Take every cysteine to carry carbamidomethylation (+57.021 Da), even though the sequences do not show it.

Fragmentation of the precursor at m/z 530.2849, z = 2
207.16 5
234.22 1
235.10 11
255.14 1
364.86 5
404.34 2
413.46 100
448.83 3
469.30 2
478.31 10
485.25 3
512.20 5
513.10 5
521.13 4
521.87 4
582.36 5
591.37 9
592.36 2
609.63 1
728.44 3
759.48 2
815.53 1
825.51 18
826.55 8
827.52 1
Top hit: YAPHLPFSK
Estimated probability: 99%
Also possible: nothing close
Explained intensity: 83%
Cleavages seen: 6 of 8
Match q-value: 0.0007
From protein: SWI/SNF complex subunit SWI3 (SWI3, P32591)
Residues: 594-602
Measured neutral mass: 1058.555 Da
Order not fixed by the main ion series: P6-F7, S8-K9
Labelled peaks: a2 (207.16), y2 (234.22), b2 (235.10), y6(2+) (364.86), y7(2+) (413.46), y8(2+) (448.83), b4 (469.30), y4 (478.31), b5 (582.36), y5 (591.37), y5 iso1 (592.36), y6 (728.44), y7 (825.51)

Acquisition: Sampled organism(s): Saccharomyces cerevisiae. Sample conditions: material: Snf2-GFP affinity purification; extract: GFP nanobody pull-down, in-gel trypsin digest. The digestion used trypsin. The spectra were recorded on Orbitrap Fusion. The fragment scans are low resolution (about ±0.5 m/z).